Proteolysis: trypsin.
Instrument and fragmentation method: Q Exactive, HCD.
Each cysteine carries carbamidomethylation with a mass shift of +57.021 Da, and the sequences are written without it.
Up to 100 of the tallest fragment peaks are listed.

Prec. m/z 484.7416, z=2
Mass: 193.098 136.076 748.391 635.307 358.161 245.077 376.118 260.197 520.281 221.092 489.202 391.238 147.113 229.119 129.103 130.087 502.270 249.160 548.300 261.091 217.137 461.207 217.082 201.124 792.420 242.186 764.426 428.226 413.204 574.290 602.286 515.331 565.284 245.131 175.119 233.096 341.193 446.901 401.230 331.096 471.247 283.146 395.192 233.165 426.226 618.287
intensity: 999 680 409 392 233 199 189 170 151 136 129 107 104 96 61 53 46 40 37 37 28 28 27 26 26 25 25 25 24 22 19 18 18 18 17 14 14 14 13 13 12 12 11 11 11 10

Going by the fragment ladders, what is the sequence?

Precursor m/z 484.7416, charge 2+, neutral mass 967.469 Da.

y series, read from the C-terminus, beginning at water plus a proton (19.018):
y1 147.113: +128.095 = K
y2 260.197: +113.084 = L/I
y3 391.238: +131.041 = M
y4 520.281: +129.043 = E
y5 635.307: +115.026 = a mass that would fit D
y6 748.391: +113.084 = L/I
Interval from the last y ion to the full peptide (MH+): 220.08 = a gap, perhaps G + Y

Putting the steps together: (220.08 Da)L(115.026 Da)EMLK. This is not a full sequence. Mass does not tell L from I, so L stands for either.

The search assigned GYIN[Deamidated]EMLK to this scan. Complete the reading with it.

GY accounts for the 220.08 gap (calc. 220.085).
N[Deamidated] accounts for the 115.026 gap (calc. 115.027).
Whole peptide: calculated 967.468 Da, measured 967.469.

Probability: 99%
Annotation: 129.103 (y1-H2O+), 130.087 (y1-NH3+), 136.076 (immonium Y), 147.113 (y1+), 193.098 (a2+), 201.124 (int IN[Deamidated]-CO), 217.082 (int N[Deamidated]E-CO), 217.137 (int ML-CO), 221.092 (b2+), 229.119 (int IN[Deamidated]), 233.096 (int EM-CO), 242.186 (y2-H2O+), 245.077 (int N[Deamidated]E), 245.131 (int ML), 260.197 (y2+), 261.091 (int EM), 358.161 (int IN[Deamidated]E), 376.118 (int N[Deamidated]EM), 391.238 (y3+), 489.202 (int IN[Deamidated]EM), 502.270 (y4-H2O+), 520.281 (y4+), 618.287 (y5-NH3+), 635.307 (y5+), 748.391 (y6+)